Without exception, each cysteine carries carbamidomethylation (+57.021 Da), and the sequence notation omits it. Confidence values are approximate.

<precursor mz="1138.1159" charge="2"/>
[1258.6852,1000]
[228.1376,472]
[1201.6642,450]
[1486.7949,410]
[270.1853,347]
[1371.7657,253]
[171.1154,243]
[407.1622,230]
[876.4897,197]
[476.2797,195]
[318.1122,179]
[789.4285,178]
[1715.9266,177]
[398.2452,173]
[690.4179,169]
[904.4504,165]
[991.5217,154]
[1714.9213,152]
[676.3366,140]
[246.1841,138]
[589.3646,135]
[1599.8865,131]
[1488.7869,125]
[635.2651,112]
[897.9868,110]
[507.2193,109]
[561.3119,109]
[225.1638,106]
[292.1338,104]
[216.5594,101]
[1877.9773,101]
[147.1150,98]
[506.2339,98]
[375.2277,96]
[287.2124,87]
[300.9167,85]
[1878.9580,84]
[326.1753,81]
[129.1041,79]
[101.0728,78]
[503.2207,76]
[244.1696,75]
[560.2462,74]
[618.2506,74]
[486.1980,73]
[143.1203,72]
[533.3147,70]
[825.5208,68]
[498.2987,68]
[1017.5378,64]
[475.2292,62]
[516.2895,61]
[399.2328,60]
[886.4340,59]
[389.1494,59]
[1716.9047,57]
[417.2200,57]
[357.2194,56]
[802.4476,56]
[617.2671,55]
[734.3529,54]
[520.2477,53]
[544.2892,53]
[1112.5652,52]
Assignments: y1 147.1150, y2 246.1841, y3 375.2277, y4 476.2797, y5 589.3646, y6 690.4179, y7 876.4897, y8 991.5217, y10 1201.6642, y11 1258.6852, y12 1371.7657, y13 1486.7949, y14 1599.8865, y15 1714.9213, y16 1877.9773, b2 171.1154, b3 270.1853, b4 398.2452, b5 561.3119, b6 676.3366, b7 789.4285, b8 904.4504, b9 1017.5378, y1-H2O 129.1041, y3-H2O 357.2194, b5-NH3 544.2892, b8-H2O 886.4340, a2 143.1203, a5 533.3147, int VQ 228.1376, int QY 292.1338, int PID 326.1753, int QYD 407.1622, int VQYD 506.2339, int YDID 507.2193, int QYDI 520.2477, imm Q 101.0728, y15 M+1 1715.9266
Suggested sequence: GLVQYDIDLGPIDWTLTEVK
Chance of being right: 0.99
Error: +17.1 ppm; From protein: Ribosomal protein L11 methyltransferase (prmA, A0A1D2L8J4); Protein's organism: Brochothrix thermosphacta

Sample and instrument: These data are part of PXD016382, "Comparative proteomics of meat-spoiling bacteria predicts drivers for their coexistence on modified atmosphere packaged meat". Recorded for this sample: material: bacterial cells; medium: meat simulation medium; time: exponential growth phase. Proteolysis: trypsin. The mass spectrometer used was Q Exactive HF-X, with HCD as the fragmentation method.